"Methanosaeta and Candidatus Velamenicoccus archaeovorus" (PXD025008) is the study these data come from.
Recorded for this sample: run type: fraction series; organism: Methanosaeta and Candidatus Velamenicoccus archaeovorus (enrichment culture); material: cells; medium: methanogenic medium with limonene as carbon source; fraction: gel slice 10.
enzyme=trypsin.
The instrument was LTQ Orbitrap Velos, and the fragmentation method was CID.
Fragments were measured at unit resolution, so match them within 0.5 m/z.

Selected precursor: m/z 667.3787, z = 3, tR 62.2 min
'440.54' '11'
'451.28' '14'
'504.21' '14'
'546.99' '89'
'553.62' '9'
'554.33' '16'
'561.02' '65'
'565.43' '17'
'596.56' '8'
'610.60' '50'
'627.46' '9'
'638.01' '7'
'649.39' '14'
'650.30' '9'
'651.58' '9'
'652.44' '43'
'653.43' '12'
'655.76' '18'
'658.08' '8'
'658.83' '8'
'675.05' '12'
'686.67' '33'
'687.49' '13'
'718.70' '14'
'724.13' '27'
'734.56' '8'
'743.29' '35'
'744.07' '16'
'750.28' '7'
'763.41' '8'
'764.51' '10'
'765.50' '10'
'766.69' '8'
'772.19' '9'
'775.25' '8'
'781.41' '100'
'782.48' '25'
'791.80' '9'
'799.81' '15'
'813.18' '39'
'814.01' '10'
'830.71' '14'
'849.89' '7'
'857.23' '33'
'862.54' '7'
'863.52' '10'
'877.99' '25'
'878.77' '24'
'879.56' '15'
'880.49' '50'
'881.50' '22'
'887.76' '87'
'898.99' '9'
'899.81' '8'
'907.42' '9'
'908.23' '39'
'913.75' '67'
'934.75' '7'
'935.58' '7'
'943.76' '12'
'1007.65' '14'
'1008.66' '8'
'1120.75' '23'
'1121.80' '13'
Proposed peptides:
* ILNVNPIDKIVESNYIR, secure
PTMs: none; Chemical formula: C90H150N24O27; Precursor error: +2.0 ppm; Neutral mass: 1999.114 Da
Fragment annotation: 451.28 (y3), 554.33 (b5 or y14^3), 561.02 (b10^2), 565.43 (y4), 610.60 (b11^2), 651.58 (b6), 652.44 (y5), 653.43 (y5 isotope), 675.05 (b12^2), 718.70 (b13^2), 724.13 (y12^2), 763.41 (y6-18), 764.51 (b7), 781.41 (y6), 782.48 (y6 isotope), 830.71 (y14^2), 857.23 (b15^2), 863.52 (y7-17), 880.49 (y7), 881.50 (y7 isotope), 887.76 (y15^2), 913.75 (b16^2), 1007.65 (b9), 1008.66 (b9 isotope), 1120.75 (b10), 1121.80 (b10 isotope)